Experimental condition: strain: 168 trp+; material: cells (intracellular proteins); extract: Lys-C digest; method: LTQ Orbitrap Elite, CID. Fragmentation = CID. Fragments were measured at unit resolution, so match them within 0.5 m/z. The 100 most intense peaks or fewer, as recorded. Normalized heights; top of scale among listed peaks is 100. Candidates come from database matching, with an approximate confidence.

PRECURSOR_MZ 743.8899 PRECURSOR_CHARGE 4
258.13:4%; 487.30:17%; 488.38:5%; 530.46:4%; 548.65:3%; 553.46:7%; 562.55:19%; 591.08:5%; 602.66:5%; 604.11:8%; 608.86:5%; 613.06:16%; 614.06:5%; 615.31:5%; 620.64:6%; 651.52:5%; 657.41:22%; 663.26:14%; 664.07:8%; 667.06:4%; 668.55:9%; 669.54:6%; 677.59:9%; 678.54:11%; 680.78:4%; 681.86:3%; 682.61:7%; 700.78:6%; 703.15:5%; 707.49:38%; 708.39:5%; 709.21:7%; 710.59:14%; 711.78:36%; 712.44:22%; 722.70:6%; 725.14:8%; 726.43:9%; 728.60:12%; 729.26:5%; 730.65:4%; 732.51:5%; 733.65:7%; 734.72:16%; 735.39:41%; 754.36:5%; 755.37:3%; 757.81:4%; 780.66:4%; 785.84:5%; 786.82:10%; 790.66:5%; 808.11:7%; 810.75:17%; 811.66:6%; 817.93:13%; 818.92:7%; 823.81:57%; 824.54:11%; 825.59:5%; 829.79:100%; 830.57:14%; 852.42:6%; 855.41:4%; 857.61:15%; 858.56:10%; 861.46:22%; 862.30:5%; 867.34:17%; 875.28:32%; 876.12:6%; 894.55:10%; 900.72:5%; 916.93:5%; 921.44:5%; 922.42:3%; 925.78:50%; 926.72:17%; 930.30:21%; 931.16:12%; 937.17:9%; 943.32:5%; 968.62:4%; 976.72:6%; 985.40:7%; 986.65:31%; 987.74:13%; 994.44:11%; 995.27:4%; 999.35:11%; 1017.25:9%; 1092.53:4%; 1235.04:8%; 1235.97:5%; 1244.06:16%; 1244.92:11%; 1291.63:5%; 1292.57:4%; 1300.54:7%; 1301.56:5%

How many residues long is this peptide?
A total of 26 residues.

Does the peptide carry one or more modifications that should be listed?
No reportable modification.

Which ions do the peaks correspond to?
487.30 (y4); 488.38 (y4 iso1); 562.55 (b9++ or b14+++); 613.06 (b10++); 663.26 (y18+++); 677.59 (b11++); 710.59 (b6); 728.60 (b19+++); 790.66 (y7); 810.75 (y15++); 829.79 (b22+++); 857.61 (b7); 858.56 (b7 iso1); 867.34 (b23+++); 875.28 (y16++); 925.78 (y17++); 968.62 (b8-H2O); 976.72 (y9); 986.65 (b8); 987.74 (b8 iso1); 994.44 (y18++); 999.35 (b17++); 1244.06 (b22++)

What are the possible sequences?
EIRTPIFEHTELFARGVGESTDIVQK 99%

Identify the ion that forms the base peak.
The identity of the m/z 829.79 peak is b22+++: the first 22 residues (EIRTPIFEHTELFARGVGESTD), charge 3+.

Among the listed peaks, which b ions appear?
b6, b7, b8, b10, b11, b17, b19, b22 and b23.

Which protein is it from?
Histidine--tRNA ligase (hisS, O32039), residues 38 to 63.